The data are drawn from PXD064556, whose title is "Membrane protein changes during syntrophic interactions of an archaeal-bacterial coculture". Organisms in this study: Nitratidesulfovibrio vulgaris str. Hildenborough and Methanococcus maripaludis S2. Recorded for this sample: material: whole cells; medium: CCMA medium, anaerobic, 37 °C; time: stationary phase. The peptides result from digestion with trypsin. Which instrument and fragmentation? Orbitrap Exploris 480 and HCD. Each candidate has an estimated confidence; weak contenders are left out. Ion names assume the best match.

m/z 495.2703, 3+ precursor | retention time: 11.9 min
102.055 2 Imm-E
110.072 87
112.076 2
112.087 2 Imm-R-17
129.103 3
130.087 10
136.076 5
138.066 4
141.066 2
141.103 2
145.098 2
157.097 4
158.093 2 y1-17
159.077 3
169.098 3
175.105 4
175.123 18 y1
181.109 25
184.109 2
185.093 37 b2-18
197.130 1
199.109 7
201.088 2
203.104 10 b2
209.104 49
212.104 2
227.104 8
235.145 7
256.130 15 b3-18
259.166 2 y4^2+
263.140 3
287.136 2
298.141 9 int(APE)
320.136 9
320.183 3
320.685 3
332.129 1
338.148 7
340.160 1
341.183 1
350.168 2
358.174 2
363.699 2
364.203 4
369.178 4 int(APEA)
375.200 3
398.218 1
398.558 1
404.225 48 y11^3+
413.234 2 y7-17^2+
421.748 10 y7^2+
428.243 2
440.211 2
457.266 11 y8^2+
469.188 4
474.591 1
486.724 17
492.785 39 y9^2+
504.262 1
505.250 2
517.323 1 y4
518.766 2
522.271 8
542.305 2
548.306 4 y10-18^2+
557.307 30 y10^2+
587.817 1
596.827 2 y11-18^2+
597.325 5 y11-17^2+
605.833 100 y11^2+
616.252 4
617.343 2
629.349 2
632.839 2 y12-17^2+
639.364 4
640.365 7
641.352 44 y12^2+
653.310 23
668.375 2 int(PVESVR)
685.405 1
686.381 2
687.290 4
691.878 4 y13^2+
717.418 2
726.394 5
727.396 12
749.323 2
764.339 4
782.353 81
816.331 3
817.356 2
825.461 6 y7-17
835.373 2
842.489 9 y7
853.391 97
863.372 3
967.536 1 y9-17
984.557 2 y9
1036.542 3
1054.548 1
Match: TTAPEAAPVESVRR (near certain)
Modified residues: none
Molecular formula: C62H106N20O22
Intensity explained: 42%
Cleavages seen: 9 of 13
From protein: Heterodisulfide reductase, iron-sulfur-binding subunit, putative (DVU_0849, Q72DT0)
Order taken from the database: P8-E10, S11-R13
Likely co-fragmented peptide: HAEMFAER, 2+, precursor 495.73. Ions: 209.104 b2, 338.148 b3, 375.200 y3, 469.188 b4, 522.271 y4, 653.310 y5, 782.353 y6, 853.391 y7